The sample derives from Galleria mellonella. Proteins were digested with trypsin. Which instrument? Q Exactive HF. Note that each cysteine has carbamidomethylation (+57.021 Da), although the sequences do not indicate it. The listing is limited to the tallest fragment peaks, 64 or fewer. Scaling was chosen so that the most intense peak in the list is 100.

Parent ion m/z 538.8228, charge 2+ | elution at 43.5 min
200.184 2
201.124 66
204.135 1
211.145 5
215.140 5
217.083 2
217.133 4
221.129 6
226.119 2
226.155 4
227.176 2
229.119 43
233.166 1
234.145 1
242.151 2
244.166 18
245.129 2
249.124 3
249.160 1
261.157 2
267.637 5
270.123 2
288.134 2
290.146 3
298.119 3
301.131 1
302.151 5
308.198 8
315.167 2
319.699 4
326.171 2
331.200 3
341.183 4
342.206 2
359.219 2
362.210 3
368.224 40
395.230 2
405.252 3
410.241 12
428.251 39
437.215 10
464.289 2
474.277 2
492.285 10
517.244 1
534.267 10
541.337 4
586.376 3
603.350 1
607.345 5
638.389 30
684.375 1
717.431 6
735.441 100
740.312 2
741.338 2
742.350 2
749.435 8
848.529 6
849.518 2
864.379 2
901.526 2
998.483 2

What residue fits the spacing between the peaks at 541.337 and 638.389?
Delta = 97.052; match: proline (P) (residue mass 97.053).

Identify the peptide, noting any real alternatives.
DLLPPIPSPK
P(correct): 0.99
Competing matches: -

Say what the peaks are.
a2 at 201.12; LP internal at 211.15; y2-H2O at 226.16; LL internal at 227.18; b2 at 229.12; y2 at 244.17; LPP internal at 308.20; y6^2 at 319.70; y3 at 331.20; b3 at 342.21; y7-H2O^2 at 359.22; y7^2 at 368.22; PIPS internal at 395.23; PPIP internal at 405.25; y4-H2O at 410.24; y4 at 428.25; PPIPS internal at 492.29; y5 at 541.34; y6 at 638.39; y7-H2O at 717.43; y7 at 735.44; y8 at 848.53

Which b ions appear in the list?
b2 and b3.

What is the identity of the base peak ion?
The ion observed at m/z 735.441 is y7. It represents the last 7 residues (PPIPSPK), charge 1+.

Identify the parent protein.
Beta-galactosidase (LOC113517594, A0ABM3MGP1), residues 396 to 405.